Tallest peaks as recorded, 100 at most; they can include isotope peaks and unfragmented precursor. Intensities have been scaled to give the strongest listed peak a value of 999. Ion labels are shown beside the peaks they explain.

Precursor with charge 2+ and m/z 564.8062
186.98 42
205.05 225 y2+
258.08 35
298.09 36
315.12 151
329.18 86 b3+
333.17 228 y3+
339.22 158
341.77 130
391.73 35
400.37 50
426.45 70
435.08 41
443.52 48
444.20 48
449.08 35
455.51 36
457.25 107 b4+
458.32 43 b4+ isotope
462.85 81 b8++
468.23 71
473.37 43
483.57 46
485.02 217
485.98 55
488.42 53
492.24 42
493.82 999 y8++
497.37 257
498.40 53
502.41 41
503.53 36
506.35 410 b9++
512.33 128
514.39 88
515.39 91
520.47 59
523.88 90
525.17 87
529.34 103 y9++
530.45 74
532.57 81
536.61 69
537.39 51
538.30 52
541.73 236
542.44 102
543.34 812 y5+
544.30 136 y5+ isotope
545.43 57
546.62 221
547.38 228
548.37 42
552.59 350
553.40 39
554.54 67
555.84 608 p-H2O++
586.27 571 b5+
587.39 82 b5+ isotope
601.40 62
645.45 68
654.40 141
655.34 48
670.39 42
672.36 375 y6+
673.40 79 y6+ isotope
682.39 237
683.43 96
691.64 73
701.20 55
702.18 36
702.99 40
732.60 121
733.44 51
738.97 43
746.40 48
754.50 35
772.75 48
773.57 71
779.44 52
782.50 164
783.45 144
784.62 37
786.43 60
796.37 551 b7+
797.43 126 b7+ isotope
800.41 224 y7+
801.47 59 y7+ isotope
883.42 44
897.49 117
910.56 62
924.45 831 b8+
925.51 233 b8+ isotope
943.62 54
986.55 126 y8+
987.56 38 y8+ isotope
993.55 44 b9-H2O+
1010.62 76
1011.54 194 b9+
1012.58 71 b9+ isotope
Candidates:
1) AAWQEPLKSV (99%)
Explained intensity: 55%; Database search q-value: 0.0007; Residues the ladder does not order: P6-L7

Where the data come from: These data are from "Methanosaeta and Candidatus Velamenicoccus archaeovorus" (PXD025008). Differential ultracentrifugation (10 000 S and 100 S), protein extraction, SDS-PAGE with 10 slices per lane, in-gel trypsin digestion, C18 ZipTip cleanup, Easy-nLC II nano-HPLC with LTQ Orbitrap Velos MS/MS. Recorded for this sample: run type: fraction series; organism: Methanosaeta and Candidatus Velamenicoccus archaeovorus (enrichment culture); material: cells; medium: methanogenic medium with limonene as carbon source; extract: 10 000 S pellet (10kS cells); fraction: gel slice 01. The protease used was trypsin. Mass spectrometer: LTQ Orbitrap Velos. Fragmentation method: CID. The fragment scans are low resolution (about ±0.5 m/z).